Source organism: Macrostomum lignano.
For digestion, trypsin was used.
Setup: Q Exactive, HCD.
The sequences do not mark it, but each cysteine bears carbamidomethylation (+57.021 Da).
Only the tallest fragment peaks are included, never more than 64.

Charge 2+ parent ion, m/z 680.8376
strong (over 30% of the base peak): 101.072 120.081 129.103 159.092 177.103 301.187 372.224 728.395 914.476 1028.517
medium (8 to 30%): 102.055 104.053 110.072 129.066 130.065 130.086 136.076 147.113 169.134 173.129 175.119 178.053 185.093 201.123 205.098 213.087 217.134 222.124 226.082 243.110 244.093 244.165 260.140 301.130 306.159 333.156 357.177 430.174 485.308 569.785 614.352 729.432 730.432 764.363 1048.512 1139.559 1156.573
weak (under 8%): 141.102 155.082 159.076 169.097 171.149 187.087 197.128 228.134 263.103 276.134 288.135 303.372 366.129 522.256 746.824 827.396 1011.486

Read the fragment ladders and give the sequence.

Precursor: m/z 680.8376; charge: 2+; neutral mass: 1359.661 Da.

y ions, from the C-terminus, starting at water plus a proton (19.018):
y1 147.113: +128.095 = K
y2 244.165: +97.052 = P
y3 301.187: +57.022 = G
y4 372.224: +71.037 = A
y5 485.308: +113.084 = L/I
y6 614.352: +129.044 = E
y7 728.395: +114.043 = N
y8 914.476: +186.081 = W
y9 1028.517: +114.041 = N
y10 1156.573: +128.056 = Q
Step from the last y ion to MH+: 204.09 = a gap that could be F + G

Here is the b series, read from the N-terminus and starting from a proton (1.007):
b2 205.098: +204.091 = a gap that could be F + G
b3 333.156: +128.058 = Q

These steps get as far as {204.091}QNWNELAGPK, leaving the gaps open. Any L could be I.

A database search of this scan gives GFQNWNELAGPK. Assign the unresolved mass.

Gap 204.091 -> GF (204.090)
The peptide's calculated mass is 1359.657 Da.

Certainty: 0.99
Explained peaks:
* 101.072 = Q immonium
* 102.055 = E immonium
* 120.081 = F immonium
* 129.066 = int(AG)
* 129.103 = y1-H2O
* 130.086 = y1-NH3
* 147.113 = y1
* 155.082 = int(GP)
* 159.092 = W immonium
* 177.103 = a2
* 187.087 = b2-H2O
* 205.098 = b2
* 226.082 = int(NE-H2O)
* 243.110 = int(QN)
* 244.093 = int(NE)
* 244.165 = y2
* 276.134 = int(FQ)
* 301.130 = int(NW)
* 301.187 = y3
* 333.156 = b3
* 357.177 = int(NEL)
* 372.224 = y4
* 430.174 = b4-NH3
* 485.308 = y5
* 569.785 = y10-H2O^2
* 614.352 = y6
* 728.395 = y7
* 914.476 = y8
* 1011.486 = y9-NH3
* 1028.517 = y9
* 1139.559 = y10-NH3
* 1156.573 = y10